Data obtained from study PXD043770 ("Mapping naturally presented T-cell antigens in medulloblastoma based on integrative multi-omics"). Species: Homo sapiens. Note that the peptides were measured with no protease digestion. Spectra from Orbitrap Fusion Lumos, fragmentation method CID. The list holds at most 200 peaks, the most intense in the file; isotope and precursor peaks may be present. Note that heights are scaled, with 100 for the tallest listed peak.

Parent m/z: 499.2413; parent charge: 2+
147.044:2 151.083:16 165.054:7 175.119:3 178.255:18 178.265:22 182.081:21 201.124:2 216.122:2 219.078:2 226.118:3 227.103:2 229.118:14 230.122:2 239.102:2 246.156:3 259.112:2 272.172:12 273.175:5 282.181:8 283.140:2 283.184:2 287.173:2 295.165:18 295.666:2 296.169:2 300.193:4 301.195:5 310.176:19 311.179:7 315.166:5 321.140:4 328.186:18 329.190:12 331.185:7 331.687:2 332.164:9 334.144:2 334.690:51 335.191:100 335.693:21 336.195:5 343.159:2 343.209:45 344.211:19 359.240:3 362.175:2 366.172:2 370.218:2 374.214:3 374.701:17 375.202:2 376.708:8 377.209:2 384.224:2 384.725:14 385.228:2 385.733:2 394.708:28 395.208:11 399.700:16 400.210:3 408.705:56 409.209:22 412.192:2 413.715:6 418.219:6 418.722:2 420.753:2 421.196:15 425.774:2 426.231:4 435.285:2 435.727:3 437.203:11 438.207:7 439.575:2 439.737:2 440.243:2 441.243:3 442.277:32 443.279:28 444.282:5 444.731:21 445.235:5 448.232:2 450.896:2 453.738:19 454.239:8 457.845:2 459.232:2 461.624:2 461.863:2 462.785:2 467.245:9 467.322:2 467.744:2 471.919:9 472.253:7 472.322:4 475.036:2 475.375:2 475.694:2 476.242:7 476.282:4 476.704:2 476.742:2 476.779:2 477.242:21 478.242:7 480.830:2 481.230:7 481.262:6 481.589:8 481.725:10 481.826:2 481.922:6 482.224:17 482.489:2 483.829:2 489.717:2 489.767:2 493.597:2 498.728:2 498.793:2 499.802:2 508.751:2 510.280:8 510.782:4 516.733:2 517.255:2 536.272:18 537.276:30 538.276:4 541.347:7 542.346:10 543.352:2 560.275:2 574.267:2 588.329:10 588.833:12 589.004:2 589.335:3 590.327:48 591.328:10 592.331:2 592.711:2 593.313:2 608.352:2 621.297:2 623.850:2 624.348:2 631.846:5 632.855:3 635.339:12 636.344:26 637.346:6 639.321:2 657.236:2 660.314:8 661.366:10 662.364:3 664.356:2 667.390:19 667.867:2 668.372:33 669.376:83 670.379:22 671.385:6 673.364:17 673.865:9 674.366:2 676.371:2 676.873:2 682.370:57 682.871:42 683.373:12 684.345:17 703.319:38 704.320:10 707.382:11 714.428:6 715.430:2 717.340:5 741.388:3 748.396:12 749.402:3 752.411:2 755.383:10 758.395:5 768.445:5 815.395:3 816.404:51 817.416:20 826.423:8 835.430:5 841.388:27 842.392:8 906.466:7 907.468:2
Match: GVGRM[+15.9949]GELY
Est. probability: 98%
Monoisotopic mass: 996.4699 Da
Explained intensity: 17%
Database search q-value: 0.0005
Source protein: Myelin expression factor 2 (MYEF2, Q9P2K5)
Organism: Homo sapiens
Observed mass: 996.468 Da
Order not shown by the fragments: G1-V2, G3-R4, G6-E7
Matched peaks: y1 (182.081), y2 (295.165), y4 (481.230), y7 (841.388), y7^2 (421.196), b4 (370.218), b5 (517.255), b7 (703.319), b8 (816.404), b8^2 (408.705), y7-18^2 (412.192), b6-64 (510.280), b7-64 (639.321), b7-18^2 (343.159), b8-18^2 (399.700), precursor-64^2 (467.245), y2 isotope (296.169), b8^2 isotope (409.209), precursor-64^2 isotope (467.744), b7 isotope (704.320), y7 isotope (842.392)